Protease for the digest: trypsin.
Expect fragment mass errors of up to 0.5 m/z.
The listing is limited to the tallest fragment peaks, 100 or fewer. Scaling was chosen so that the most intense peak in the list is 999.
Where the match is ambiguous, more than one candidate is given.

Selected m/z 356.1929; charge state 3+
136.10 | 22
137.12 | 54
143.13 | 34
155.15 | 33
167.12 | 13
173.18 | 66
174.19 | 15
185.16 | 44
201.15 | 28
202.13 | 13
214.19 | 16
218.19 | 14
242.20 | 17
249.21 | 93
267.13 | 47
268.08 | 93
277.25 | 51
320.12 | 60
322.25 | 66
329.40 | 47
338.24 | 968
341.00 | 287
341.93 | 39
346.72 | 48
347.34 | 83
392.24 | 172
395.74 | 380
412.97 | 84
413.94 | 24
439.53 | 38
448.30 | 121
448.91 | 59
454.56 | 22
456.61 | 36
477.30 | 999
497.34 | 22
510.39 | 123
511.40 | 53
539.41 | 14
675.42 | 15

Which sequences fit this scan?
1) IYDPQR(+10)EK(+8) 99%

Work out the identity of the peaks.
136.10,immonium Y
137.12,y1-H2O
155.15,y1
249.21,a2
267.13,y2-NH3
277.25,b2
338.24,y5^2
392.24,b3 or b6^2
395.74,y6^2
477.30,y7^2
675.42,y5

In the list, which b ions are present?
b2.

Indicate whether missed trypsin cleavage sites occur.
No missed cleavages.